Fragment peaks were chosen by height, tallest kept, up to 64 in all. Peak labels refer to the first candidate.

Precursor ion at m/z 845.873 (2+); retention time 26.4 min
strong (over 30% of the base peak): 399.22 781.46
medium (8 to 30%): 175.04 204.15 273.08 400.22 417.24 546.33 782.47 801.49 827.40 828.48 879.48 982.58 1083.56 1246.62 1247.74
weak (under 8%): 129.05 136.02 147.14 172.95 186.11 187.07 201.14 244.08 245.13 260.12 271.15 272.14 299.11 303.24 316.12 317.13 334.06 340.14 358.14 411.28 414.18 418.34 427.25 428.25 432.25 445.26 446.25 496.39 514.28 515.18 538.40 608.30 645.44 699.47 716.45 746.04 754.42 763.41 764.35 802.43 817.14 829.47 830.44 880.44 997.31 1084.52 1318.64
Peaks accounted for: 129.05 is y1-H2O, 136.02 is immonium Y, 147.14 is y1, 172.95 is b2, 186.11 is y2-H2O, 204.15 is y2, 260.12 is b3, 299.11 is b4-H2O, 303.24 is y3, 317.13 is b4, 414.18 is y4-H2O, 417.24 is a5, 427.25 is b5-H2O, 432.25 is y4, 445.26 is b5, 546.33 is y5, 608.30 is b6, 645.44 is y6, 699.47 is y7-NH3, 716.45 is y7, 879.48 is y8, 880.44 is y8 M+1, 982.58 is y9, 1083.56 is y10, 1084.52 is y10 M+1, 1246.62 is y11, 1247.74 is y11 M+1
Peptide call: GDSGQYTCYAVNEVGK, probability 99%
PTMs: none
Elemental formula: C71H107N19O27S
Calculated mass: 1689.7305 Da
Matched intensity: 40%
Cleavages seen: 14 of 15
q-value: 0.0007
Protein: Titin (Ttn, A2ASS6)
Measured neutral mass: 1689.731 Da
Order taken from the database: G1-D2

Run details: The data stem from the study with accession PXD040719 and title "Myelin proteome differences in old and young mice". Taxonomy: Mus musculus. Experimental condition: strain: C57BL/6J; material: sciatic nerve myelin fraction (pooled nerves); extract: myelin isolated by sucrose gradient ultracentrifugation. Proteins were subjected to digestion with trypsin. Acquisition details: instrument Orbitrap Fusion Lumos, fragmentation HCD. Fragment tolerance: 0.5 m/z.